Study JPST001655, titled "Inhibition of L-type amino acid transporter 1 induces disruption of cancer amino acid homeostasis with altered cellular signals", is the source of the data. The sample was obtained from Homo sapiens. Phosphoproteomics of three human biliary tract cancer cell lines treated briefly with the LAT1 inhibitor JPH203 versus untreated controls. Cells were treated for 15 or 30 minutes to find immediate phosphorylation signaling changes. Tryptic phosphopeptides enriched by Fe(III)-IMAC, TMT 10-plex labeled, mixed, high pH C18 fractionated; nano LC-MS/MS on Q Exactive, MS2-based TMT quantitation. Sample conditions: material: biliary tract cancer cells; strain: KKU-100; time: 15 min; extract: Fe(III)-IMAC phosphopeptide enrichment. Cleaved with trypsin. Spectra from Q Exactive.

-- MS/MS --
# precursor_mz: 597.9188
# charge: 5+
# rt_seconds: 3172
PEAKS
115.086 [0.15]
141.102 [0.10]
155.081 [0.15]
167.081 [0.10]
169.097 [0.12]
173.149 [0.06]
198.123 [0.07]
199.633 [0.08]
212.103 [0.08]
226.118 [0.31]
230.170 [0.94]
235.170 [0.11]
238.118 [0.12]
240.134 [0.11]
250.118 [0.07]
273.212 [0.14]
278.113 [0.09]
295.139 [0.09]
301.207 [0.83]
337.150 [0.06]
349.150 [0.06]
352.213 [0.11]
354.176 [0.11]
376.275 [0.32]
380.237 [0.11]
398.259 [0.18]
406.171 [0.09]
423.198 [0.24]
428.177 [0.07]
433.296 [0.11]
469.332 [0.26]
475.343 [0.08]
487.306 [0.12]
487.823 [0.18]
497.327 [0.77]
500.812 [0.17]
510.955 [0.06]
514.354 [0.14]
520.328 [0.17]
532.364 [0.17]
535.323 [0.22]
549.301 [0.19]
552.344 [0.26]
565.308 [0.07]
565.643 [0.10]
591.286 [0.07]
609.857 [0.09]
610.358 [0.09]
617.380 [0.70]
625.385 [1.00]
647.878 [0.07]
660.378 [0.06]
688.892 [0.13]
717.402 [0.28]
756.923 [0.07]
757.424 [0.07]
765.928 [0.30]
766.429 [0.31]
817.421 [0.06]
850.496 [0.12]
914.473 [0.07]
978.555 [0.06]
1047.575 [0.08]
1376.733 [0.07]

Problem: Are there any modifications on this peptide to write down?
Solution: Yes, the peptide carries a TMT 6/10/11-plex tag on the N-terminus, phosphorylation on S8, a TMT 6/10/11-plex tag on K19 and a TMT 6/10/11-plex tag on K23.

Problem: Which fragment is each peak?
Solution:
376.275: y1
433.296: y2
520.328: y3
617.380: y4
487.823: y5++
552.344: y6++
609.857: y7++
660.378: y8++
688.892: y9++
717.402: y10++
765.928: y11++
510.955: y11+++
301.207: b1
398.259: b2
497.327: b3
625.385: b4
850.496: b6
978.555: b7
756.923: y11-H2O++
1047.575: b8-H3PO4
273.212: a1
469.332: a3
141.102: int(PA-CO)
155.081: int(PG)
169.097: int(PA)
198.123: int(QP-CO)
212.103: int(PGG)
226.118: int(QP)
240.134: int(PAA)
354.176: int(QPQ)
428.177: int(PGGTD)
487.306: int(EK[+229.1629])
230.170: tag ion
610.358: y7++ M+1
757.424: y11-H2O++ M+1
766.429: y11++ M+1

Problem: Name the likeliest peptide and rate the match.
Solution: [+229.1629]-APVQPQQS[+79.9663]PAAAPGGTDEK[+229.1629]PSGK[+229.1629]
Posterior probability: 0.99
Competing matches: none in contention

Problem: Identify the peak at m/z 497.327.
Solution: The annotation at m/z 497.327 is b3, which stands for the first 3 residues (APV), charge 1+.

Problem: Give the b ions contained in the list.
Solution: b1, b2, b3, b4, b6 and b7.

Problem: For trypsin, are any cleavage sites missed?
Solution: Zero missed sites.